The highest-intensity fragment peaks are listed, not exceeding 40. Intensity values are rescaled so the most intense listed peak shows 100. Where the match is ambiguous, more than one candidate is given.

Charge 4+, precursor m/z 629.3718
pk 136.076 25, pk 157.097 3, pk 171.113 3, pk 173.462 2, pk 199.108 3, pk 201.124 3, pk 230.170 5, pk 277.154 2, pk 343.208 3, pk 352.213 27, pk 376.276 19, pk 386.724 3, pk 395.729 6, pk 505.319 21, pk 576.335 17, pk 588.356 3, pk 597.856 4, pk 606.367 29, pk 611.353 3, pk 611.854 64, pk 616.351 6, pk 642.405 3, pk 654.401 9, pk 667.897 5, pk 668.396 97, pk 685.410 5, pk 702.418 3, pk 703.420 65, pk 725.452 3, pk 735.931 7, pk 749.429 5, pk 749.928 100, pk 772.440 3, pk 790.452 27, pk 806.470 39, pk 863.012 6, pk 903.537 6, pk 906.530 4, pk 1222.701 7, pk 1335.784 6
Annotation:
| m/z | ion |
|---|---|
| 376.28 | y1 |
| 505.32 | y2 |
| 606.37 | y3 |
| 703.42 | y4 |
| 352.21 | y4++ |
| 790.45 | y5 |
| 395.73 | y5++ |
| 903.54 | y6 |
| 725.45 | b4 |
| 576.34 | b8++ |
| 1222.70 | b9 |
| 611.85 | b9++ |
| 1335.78 | b10 |
| 668.40 | b10++ |
| 749.93 | b11++ |
| 806.47 | b12++ |
| 863.01 | b13++ |
| 906.53 | b14++ |
| 588.36 | y3-H2O |
| 685.41 | y4-H2O |
| 343.21 | y4-H2O++ |
| 772.44 | y5-H2O |
| 386.72 | y5-H2O++ |
| 171.11 | internal PT-CO |
| 199.11 | internal PT |
| 201.12 | internal SL |
| 277.15 | internal IY |
| 136.08 | Imm-Y |
| 230.17 | cleaved tag |
Top hit: [+229.1629]-REPIPSLEAIYLLSPTEK[+229.1629]
Est. probability: 0.99
Modified residues: a TMT 6/10/11-plex tag on the N-terminus and a TMT 6/10/11-plex tag on K18 | Chemical formula: C110[13C]8H194N24[15N]2O33 | Theoretical neutral mass: 2513.4511 Da | Error: +2.8 ppm | From protein: Syntaxin-binding protein 2 (STXBP2, Q15833) | Organism: Homo sapiens

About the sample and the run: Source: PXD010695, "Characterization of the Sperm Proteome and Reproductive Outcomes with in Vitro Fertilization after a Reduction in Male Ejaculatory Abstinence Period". Organism of origin: Homo sapiens. The sample: material: sperm from semen; clinical group: normal. Digested with trypsin. MS2 spectra: HCD, acquired on Orbitrap Fusion.